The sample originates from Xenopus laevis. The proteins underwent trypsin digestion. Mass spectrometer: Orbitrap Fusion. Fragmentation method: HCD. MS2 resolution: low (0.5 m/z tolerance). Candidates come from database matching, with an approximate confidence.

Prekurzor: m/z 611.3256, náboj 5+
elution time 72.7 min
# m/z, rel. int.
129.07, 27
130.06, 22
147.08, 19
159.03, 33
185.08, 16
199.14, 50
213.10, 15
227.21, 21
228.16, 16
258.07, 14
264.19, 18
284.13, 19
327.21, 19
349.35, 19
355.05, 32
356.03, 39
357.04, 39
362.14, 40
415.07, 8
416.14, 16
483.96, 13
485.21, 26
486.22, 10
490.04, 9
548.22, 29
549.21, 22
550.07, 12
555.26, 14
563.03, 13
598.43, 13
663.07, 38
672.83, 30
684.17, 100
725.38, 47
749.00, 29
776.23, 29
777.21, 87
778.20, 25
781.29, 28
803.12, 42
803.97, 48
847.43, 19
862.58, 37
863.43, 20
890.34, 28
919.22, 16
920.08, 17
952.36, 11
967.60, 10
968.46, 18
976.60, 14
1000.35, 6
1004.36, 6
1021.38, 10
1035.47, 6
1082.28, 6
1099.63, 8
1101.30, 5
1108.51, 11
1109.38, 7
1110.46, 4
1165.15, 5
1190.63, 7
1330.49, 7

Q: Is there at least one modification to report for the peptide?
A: No modifications to list.

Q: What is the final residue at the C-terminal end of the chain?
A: Residue: lysine (K).

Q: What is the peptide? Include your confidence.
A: VDRLAGIINFQRPKDPNDLLNDWSQK - 99%

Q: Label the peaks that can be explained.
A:
- y(1)-H2O, 129.07
- y(1), 147.08
- W immonium, 159.03
- y(2)-NH3, 258.07
- y(3), 362.14
- y(4), 548.22
- b(5), 555.26
- y(5), 663.07
- b(18)+++, 684.17
- b(7), 725.38
- y(6), 777.21
- y(6) 13C, 778.20
- b(15)++, 862.58
- y(7), 890.34
- b(9), 952.36
- b(17)++ or y(16)-H2O++, 968.46
- b(19)++, 1082.28
- b(10), 1099.63
- y(18)++, 1108.51